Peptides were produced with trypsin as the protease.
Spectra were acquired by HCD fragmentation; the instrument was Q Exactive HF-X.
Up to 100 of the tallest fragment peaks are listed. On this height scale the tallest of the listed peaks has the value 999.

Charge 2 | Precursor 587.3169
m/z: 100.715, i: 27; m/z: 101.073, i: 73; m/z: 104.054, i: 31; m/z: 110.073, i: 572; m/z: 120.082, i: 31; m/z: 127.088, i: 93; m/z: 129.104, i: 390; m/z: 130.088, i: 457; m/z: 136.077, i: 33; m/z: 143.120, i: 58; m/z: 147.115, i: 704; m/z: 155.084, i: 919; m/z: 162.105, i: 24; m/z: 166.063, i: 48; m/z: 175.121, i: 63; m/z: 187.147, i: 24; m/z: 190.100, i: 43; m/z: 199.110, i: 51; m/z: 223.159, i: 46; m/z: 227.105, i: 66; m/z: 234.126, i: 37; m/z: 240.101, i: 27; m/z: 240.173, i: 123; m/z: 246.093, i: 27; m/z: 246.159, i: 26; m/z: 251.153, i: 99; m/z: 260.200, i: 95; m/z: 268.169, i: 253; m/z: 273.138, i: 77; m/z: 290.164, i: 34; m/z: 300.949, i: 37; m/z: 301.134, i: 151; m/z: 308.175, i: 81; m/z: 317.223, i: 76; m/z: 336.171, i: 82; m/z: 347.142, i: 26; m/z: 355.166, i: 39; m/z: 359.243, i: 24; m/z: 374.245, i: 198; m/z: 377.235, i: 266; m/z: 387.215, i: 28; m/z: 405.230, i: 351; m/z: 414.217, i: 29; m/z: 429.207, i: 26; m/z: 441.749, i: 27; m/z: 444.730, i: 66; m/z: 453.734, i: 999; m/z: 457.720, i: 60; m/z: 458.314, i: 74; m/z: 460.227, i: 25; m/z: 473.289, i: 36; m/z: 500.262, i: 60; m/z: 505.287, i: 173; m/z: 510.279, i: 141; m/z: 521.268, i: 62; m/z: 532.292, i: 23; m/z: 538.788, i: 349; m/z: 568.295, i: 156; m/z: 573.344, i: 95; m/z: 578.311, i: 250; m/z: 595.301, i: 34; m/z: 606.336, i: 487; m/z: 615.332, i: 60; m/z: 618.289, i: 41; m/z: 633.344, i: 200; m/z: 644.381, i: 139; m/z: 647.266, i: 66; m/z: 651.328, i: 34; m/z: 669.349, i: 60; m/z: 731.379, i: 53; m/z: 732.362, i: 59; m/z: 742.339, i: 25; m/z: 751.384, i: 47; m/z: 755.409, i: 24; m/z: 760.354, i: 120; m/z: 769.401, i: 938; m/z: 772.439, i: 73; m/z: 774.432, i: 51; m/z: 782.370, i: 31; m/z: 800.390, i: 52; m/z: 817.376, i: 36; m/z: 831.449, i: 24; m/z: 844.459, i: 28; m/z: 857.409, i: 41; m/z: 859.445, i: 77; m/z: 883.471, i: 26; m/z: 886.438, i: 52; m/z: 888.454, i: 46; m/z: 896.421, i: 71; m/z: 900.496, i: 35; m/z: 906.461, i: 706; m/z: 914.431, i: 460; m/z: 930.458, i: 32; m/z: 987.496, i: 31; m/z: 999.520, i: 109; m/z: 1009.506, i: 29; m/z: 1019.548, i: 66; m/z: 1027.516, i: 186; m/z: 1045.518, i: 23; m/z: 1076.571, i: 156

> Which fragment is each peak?
104.05,imm(M)
110.07,imm(H)
127.09,a2
129.10,y1-H2O
130.09,y1-NH3
136.08,imm(Y)
147.12,y1
155.08,b2
223.16,internal IH-CO
240.17,a3
246.09,internal MGG
251.15,internal IH
260.20,y2
268.17,b3
273.14,internal HY-CO
301.13,internal HY
308.18,internal GIH
317.22,y3
347.14,internal TMGG
374.25,y4
377.24,a4
387.22,b4-H2O
405.23,b4
414.22,internal IHY
429.21,b8^2
444.73,y8-H2O^2
453.73,y8^2
457.72,b9^2
505.29,y5
510.28,y9^2
538.79,y10^2
568.30,b5
578.31,p-H2O^2
606.34,y6
651.33,b6-H2O
669.35,b6
751.38,y7-H2O
769.40,y7
782.37,b7-H2O
800.39,b7
857.41,b8
886.44,a9
888.45,y8-H2O
896.42,b9-H2O
906.46,y8
914.43,b9
999.52,a10
1009.51,b10-H2O
1019.55,y9
1027.52,b10
1076.57,y10

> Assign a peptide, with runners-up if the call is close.
1. PGIHYTMGGIK 0.99

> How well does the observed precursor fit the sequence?
The mass error is +15.4 ppm, as the calculated m/z is 587.3079.

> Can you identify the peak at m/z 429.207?
Peak at m/z 429.207, assigned b8^2: the first 8 residues (PGIHYTMG), charge 2+.